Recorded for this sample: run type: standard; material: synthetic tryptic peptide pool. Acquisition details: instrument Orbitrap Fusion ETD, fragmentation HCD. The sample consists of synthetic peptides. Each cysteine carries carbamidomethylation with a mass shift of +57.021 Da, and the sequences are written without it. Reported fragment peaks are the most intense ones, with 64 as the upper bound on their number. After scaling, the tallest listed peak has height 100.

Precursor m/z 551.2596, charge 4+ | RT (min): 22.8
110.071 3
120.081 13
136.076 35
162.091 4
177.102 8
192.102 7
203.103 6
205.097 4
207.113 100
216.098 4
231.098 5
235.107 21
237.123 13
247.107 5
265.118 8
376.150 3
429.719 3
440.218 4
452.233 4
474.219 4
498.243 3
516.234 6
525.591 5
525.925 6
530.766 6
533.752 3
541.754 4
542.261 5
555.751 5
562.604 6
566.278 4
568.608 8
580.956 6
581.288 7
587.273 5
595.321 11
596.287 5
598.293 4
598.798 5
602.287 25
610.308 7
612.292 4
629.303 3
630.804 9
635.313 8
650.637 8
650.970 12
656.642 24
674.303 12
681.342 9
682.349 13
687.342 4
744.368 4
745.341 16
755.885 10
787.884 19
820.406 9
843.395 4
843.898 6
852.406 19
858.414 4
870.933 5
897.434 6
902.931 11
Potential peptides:
1. SFYTESNLHQHLASAGHM[+15.9949]R (prob. 99%)
Mods: oxidation on M18
Calculated mass: 2201.0072 Da
Mass error: +0.9 ppm
Explained intensity: 74%
Bond coverage: 13 of 18
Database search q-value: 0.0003
Precursor neutral mass: 2201.009 Da
Stretches of unproven order: S1-F2, H9-Q10, G16-R19
Fragment matches: a2 207.113, imm(Y) 136.076, y16+++ 602.287, y17+++ 656.642, b2 235.107, y14++ 787.884, y15++ 852.406, y7 745.341, imm(F) 120.081, internal-YT-CO 237.123, y6 674.303, y16++ 902.931, y14-CH4SO++ 755.885, y11++ 630.804, y15-CH4SO++ 820.406, y7-CH4SO 681.342, internal-YT 265.118, y15+++ 568.608, y6-CH4SO 610.308, y14+++ isotope 525.925, y4 516.234, b15++ 843.898, internal-TE-CO 203.103, y14+++ 525.591, y16-CH4SO++ 870.933, internal-TE 231.098, internal-YT-H2O 247.107, y5 587.273, y11-CH4SO++ 598.798, y13++ 744.368, y15-H2O++ 843.395, y4-CH4SO 452.233, y12++ 687.342, internal-SAG 216.098, y9++ 498.243, imm(H) 110.071, y8++ 429.719